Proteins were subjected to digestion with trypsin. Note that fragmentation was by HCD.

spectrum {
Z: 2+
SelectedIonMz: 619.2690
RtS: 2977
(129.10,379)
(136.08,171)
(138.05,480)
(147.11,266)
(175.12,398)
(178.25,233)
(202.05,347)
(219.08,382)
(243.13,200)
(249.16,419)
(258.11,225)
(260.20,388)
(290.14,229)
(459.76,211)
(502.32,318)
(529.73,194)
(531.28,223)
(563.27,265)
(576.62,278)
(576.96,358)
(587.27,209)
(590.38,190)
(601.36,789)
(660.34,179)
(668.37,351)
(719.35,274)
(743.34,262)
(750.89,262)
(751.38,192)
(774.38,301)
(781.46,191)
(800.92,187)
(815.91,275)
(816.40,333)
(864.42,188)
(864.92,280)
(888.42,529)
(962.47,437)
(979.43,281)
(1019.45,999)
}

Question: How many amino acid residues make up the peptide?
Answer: Its length is 10 residues.

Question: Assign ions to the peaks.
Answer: 175.12 y(1), 290.14 y(2), 531.28 y(4), 660.34 y(5), 774.38 y(6), 888.42 y(7), 1019.45 y(8), 219.08 b(2)

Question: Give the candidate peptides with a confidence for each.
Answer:
- AM[+15.9949]MNNEQIDR (very strong, 99%)

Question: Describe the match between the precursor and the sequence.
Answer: The calculated m/z is 619.2686, so the error is +0.6 ppm.

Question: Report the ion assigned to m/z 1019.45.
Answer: The peak at m/z 1019.45 is assigned to y(8), which represents the last 8 residues (MNNEQIDR), charge 1+.

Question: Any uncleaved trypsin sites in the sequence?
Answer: Count: 0.

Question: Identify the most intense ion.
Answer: m/z 1019.45 represents y(8), namely the last 8 residues (MNNEQIDR), charge 1+.